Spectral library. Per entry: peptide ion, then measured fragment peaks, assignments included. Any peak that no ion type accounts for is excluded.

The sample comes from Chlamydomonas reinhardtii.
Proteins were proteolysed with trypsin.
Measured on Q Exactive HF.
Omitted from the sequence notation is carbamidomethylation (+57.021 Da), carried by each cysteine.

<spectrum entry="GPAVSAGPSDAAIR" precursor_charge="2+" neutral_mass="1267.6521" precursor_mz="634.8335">
<peak_mz>155.08 175.12 198.12 226.12 430.28 729.39 786.41 857.45 944.48</peak_mz>
<ab>4.7 5.8 1.1 8.9 8.9 10.2 30.3 24.0 100.0</ab>
<ion>"b(2)" "y(1)" "a(3)" "b(3)" "y(4)" "y(7)" "y(8)" "y(9)" "y(10)"</ion>
</spectrum>
How sure: 99%

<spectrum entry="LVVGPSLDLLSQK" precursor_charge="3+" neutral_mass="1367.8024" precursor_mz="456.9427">
<peak_mz>129.10 130.09 147.11 185.16 213.16 258.15 275.17 342.20 362.20 413.20 475.29 588.38 703.40</peak_mz>
<ab>10.8 4.7 7.8 31.3 22.2 18.6 7.2 9.5 100.0 15.3 89.6 29.1 64.7</ab>
<ion>"y(1)-H2O" "y(1)-NH3" "y(1)" "a(2)" "b(2)" "y(2)-NH3" "y(2)" "internal LDL" "y(3)" "internal PSLD" "y(4)" "y(5)" "y(6)"</ion>
</spectrum>
How sure: 99%